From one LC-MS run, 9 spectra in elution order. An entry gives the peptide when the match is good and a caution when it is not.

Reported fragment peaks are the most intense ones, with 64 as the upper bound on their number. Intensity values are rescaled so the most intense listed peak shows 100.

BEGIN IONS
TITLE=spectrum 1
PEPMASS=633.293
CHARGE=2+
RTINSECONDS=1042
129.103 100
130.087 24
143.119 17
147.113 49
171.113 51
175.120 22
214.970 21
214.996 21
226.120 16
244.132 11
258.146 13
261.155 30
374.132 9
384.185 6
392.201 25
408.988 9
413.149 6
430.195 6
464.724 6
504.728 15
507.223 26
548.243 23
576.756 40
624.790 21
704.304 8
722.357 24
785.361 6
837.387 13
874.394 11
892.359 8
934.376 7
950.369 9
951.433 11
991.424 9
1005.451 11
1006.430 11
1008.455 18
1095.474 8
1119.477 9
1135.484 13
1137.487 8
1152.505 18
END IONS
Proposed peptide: LGSGNDSKDMNK 0.99
Labelled peaks: 129.103 y1-18 | 130.087 y1-17 | 143.119 a2 | 147.113 y1 | 171.113 b2 | 244.132 y2-17 | 258.146 b3 | 261.155 y2 | 374.132 internal SGND | 392.201 y3 | 504.728 y9^2+ | 507.223 y4 | 548.243 y10^2+ | 576.756 y11^2+ | 624.790 prec-17^2+ | 722.357 y6 | 837.387 y7 | 874.394 b9 | 951.433 y8 | 991.424 y9-17 | 1005.451 b10 | 1008.455 y9 | 1095.474 y10 | 1119.477 b11 | 1135.484 y11-17 | 1152.505 y11

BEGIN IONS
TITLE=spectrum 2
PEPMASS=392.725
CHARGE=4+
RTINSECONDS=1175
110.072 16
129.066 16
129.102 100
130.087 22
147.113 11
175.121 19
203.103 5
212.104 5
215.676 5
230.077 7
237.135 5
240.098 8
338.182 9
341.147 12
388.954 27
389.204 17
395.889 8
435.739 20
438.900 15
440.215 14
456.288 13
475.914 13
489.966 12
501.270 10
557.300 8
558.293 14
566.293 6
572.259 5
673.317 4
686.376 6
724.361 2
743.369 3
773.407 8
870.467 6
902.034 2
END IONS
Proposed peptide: KDNVLKPSKGPQEK 0.90
Labelled peaks: 129.102 y1-18 | 130.087 y1-17 | 147.113 y1 | 341.147 b3-17 | 435.739 y8^2+ | 440.215 b4-17 | 501.270 y4 | 558.293 y5 | 686.376 y6 | 773.407 y7 | 870.467 y8

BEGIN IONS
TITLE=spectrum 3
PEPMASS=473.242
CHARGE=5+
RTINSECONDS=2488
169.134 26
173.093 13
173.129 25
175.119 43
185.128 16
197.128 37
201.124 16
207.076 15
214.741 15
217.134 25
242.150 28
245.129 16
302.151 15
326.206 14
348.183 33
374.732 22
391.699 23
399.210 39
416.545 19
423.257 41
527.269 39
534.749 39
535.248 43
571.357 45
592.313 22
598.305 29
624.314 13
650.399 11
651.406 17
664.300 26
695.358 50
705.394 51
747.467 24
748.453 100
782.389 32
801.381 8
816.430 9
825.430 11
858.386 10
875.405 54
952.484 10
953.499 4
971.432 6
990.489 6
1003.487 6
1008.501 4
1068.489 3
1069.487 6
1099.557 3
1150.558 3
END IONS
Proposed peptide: SAEATKESSKFPFGISPAQSHR 0.90
Labelled peaks: 175.119 y1 | 302.151 internal PFG | 348.183 y6^2+ | 391.699 y7^2+ | 399.210 y3 | 527.269 y4 | 598.305 y5 | 695.358 y6 | 782.389 y7 | 1099.557 y10

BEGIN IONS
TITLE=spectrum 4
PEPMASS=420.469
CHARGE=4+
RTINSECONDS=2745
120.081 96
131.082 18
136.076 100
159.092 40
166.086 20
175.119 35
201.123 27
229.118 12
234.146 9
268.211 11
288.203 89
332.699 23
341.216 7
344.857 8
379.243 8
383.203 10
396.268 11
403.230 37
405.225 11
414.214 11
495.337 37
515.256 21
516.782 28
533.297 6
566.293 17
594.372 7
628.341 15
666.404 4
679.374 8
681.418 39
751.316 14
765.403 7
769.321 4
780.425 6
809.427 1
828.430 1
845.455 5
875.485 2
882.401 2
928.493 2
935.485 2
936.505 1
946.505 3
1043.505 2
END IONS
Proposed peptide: QGYGDKHITLYDIR 0.90
Labelled peaks: 136.076 immonium Y | 175.119 y1 | 288.203 y2 | 379.243 internal KHI | 403.230 y3 | 566.293 y4 | 628.341 y10-18^2+ | 679.374 y5 | 769.321 b7-17 | 780.425 y6

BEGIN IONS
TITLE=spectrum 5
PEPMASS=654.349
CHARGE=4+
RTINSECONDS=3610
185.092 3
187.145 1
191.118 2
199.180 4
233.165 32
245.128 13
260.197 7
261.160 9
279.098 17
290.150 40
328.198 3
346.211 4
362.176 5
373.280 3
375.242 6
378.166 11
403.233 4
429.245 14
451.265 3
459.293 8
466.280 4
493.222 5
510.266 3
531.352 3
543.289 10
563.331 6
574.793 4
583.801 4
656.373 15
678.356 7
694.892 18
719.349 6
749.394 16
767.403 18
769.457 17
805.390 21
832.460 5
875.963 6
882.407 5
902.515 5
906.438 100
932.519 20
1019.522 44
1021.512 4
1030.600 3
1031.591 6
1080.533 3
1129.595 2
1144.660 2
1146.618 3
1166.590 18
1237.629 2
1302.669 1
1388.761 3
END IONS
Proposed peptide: TVLHTGSAPSSSTPFNKEELSAILK 0.90
Labelled peaks: 187.145 y3^2+ | 260.197 y2 | 373.280 y3 | 451.265 b4 | 531.352 y5 | 678.356 b7-18 | 694.892 y12^2+ | 749.394 b8-18 | 767.403 b8 | 832.460 y15^2+ | 875.963 y16^2+ | 902.515 y8 | 1030.600 y9 | 1144.660 y10 | 1388.761 y12

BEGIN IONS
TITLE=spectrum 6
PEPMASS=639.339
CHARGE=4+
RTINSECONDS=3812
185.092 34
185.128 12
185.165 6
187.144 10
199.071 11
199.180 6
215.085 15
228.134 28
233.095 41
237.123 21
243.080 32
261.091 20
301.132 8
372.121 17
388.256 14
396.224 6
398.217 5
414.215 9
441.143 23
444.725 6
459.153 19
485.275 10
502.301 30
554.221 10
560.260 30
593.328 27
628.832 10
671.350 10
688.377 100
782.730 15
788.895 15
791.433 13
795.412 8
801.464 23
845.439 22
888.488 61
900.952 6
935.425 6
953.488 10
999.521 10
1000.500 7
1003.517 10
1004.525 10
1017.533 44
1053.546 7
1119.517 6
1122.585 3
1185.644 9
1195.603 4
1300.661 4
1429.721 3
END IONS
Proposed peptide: ALTYNDLIQAQKEISAHNQQLR 0.60
Labelled peaks: 185.128 b2 | 398.217 y6^2+ | 671.350 b12-18^2+ | 795.412 y6 | 953.488 y8 | 1053.546 y18^2+ | 1195.603 y10

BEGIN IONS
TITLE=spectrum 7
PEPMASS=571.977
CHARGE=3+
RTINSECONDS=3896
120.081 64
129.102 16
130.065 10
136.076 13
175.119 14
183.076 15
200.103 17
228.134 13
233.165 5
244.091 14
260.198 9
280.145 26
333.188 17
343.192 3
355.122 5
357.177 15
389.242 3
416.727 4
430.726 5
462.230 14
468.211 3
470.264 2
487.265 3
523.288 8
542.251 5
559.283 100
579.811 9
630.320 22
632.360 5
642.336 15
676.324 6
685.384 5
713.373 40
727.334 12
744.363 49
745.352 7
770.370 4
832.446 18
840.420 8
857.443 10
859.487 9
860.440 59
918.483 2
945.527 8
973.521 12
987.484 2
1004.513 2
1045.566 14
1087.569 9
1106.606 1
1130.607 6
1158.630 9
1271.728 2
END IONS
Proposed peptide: AQNELIWNIKDELK 0.90
Labelled peaks: 129.102 y1-18 | 183.076 b2-17 | 200.103 b2 | 260.198 y2 | 389.242 y3 | 523.288 y8^2+ | 632.360 y5 | 859.487 y7 | 1045.566 y8 | 1271.728 y10

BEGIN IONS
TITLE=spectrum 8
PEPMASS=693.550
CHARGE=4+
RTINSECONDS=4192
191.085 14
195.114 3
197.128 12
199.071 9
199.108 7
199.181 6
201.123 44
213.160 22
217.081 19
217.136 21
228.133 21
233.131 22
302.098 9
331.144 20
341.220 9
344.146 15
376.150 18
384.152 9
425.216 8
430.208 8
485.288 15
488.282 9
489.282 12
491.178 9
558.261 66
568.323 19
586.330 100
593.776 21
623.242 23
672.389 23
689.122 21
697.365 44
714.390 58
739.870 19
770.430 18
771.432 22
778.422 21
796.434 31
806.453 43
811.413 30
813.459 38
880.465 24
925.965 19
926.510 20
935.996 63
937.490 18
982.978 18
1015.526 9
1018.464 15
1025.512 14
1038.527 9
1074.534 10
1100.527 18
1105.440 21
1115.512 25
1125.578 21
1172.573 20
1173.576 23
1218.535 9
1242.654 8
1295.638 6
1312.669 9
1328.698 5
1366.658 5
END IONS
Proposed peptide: DGESYDPYDFSEAETQMPQVHTPK 0.60
Labelled peaks: 302.098 b3 | 806.453 y7 | 937.490 y8 | 1295.638 y11

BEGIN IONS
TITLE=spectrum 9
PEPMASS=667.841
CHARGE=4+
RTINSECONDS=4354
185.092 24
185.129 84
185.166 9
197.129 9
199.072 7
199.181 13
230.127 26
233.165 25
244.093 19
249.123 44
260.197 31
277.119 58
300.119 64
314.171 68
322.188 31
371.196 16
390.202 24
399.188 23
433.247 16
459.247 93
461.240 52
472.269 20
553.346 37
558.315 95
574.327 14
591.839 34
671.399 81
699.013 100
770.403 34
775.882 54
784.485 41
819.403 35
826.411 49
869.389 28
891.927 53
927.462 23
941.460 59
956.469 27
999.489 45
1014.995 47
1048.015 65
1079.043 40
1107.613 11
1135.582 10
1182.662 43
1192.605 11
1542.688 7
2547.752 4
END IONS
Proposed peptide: ALEFIPSDQQNEMVRELDGHVLK 0.90
Labelled peaks: 185.129 b2 | 260.197 y2 | 300.119 internal PSD | 314.171 b3 | 390.202 internal LEF | 433.247 a4 | 461.240 b4 | 553.346 y5 | 574.327 b5 | 699.013 y18^3+ | 770.403 y13^2+ | 999.489 y17^2+ | 1048.015 y18^2+
Further peaks fit a co-eluting peptide: ASEPAGGPRREDIVDTMVFKPSDVLLVHFR, charge 5, m/z 668.55; its peaks: 322.188 y2 | 459.247 y3 | 558.315 y4 | 671.399 y5 | 784.485 y6 | 1182.662 y10

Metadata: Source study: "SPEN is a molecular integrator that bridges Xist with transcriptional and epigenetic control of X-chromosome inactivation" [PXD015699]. Species sampled: Mus musculus. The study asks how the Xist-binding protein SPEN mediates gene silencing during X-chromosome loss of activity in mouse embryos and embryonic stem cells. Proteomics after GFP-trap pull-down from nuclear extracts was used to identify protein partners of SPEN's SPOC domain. The sample: material: nuclear extract; extract: GFP-trap immunoprecipitate. The sample was digested using trypsin. The peptide ions were fragmented by HCD; the mass spectrometer was Q Exactive HF-X.